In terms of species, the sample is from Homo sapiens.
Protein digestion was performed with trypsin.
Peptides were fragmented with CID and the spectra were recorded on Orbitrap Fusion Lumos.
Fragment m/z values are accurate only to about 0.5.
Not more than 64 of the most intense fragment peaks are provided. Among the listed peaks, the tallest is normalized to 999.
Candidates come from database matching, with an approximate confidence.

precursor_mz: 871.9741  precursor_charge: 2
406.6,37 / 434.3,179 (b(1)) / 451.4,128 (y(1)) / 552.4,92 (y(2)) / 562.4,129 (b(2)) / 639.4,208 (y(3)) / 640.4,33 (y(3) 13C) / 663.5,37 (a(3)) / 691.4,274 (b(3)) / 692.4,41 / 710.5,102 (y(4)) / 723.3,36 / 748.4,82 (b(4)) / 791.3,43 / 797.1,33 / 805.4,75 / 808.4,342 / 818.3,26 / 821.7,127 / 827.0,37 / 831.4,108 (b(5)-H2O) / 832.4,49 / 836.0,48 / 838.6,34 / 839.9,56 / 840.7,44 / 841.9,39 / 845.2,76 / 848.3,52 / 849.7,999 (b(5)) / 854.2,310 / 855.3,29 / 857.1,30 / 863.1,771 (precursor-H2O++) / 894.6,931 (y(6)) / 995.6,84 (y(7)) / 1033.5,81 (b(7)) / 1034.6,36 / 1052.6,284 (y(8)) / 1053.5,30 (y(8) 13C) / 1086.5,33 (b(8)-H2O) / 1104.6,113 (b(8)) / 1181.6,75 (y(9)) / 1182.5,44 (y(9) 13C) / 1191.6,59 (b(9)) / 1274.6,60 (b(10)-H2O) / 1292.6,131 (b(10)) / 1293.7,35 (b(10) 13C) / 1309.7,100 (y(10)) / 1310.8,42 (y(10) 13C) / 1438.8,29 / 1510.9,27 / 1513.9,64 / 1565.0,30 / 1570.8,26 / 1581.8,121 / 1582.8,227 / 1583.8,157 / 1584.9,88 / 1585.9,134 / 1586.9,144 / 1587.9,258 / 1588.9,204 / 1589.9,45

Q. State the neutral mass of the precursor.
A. By the relation M = (m/z − 1.00728) × 2, M is 1741.934 Da.

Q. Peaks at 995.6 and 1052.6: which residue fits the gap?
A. Observed difference: 57.0. Matching residue: glycine (G). Residue mass: 57.0.

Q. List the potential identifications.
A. [TMTpro]-EQEGTPSASTK[TMTpro] (confidence 0.99)

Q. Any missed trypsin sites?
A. No.

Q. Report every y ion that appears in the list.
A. y1, y2, y3, y4, y6, y7, y8, y9 and y10.